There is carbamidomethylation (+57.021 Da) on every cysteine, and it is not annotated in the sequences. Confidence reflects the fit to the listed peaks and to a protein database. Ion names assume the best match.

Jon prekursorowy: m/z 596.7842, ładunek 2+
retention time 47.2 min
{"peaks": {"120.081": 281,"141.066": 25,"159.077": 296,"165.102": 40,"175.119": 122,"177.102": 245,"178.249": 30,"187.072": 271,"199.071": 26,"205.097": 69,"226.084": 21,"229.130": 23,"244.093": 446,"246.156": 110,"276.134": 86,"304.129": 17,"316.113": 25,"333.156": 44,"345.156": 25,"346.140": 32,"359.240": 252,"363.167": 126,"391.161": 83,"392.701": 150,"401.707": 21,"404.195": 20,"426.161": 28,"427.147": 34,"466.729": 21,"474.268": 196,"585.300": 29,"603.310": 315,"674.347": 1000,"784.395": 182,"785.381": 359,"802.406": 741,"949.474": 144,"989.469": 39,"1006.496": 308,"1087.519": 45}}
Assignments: immonium F 120.081; a2 159.077; y1 175.119; internal-GF-28 177.102; b2 187.072; internal-GF 205.097; b3-18 226.084; y2-17 229.130; b3 244.093; y2 246.156; internal-FQ 276.134; internal-AED 316.113; internal-GFQ 333.156; y3 359.240; a4 363.167; b4 391.161; y7-18(2+) 392.701; y7(2+) 401.707; internal-AGFQ 404.195; y8-17(2+) 466.729; y4 474.268; y5-18 585.300; y5 603.310; y6 674.347; y7-18 784.395; y7-17 785.381; y7 802.406; y8 949.474; y9-17 989.469; y9 1006.496
Ranked matches:
1) DAGFQAEDIAR (0.99)
PTMs: none
Mass error: +1.5 ppm
Bonds covered: 9 of 10
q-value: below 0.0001
Observed mass: 1191.554 Da

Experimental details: organism=Moorella thermoacetica ATCC 39073. Protease used: trypsin. These are HCD spectra acquired on Orbitrap Fusion Lumos.